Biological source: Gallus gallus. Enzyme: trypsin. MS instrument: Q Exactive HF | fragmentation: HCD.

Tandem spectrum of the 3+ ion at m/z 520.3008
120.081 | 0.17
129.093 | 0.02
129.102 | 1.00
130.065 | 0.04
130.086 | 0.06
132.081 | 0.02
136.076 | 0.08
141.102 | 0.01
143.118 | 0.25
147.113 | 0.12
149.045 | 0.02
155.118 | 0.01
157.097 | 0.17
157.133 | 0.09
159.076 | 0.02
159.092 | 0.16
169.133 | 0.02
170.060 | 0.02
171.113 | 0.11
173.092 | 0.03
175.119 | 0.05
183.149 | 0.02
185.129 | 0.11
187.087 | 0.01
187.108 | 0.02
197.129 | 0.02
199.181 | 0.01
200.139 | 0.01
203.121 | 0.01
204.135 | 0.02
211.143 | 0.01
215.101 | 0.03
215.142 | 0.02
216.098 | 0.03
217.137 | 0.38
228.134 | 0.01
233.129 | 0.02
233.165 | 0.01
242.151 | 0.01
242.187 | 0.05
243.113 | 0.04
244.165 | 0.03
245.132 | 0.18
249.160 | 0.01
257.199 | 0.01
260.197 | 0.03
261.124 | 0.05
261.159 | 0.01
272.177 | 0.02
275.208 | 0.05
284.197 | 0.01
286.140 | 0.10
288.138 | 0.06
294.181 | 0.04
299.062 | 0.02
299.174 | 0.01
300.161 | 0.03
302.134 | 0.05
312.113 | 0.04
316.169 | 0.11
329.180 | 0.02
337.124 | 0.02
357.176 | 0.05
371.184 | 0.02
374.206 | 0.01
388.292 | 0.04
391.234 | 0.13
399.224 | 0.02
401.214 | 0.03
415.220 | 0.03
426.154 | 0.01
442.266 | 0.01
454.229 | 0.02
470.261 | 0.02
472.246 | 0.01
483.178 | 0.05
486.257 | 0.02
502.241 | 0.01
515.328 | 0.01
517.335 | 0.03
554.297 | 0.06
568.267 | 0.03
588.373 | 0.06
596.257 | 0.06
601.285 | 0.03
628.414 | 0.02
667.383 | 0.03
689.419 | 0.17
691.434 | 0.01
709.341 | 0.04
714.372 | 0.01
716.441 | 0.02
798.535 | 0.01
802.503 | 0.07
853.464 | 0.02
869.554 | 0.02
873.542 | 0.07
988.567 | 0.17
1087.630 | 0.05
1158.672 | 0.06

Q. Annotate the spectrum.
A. 129.102 a2, 130.086 y1-NH3, 147.113 y1, 157.097 b2, 257.199 y2-H2O, 275.208 y2, 284.197 LAV internal, 286.140 AVD internal, 288.138 b3, 302.134 TAE internal, 316.169 MLA internal, 357.176 AVDA internal, 388.292 y3, 399.224 LAVD internal, 415.220 ITAE internal, 442.266 AELK internal, 517.335 y4, 588.373 y5, 689.419 y6, 802.503 y7, 873.542 y8, 988.567 y9, 1087.630 y10, 1158.672 y11

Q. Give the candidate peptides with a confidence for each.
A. GVMLAVDAITAELKK
Confidence: 0.99

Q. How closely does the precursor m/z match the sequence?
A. With a calculated m/z of 520.3006, the error comes to +0.4 ppm.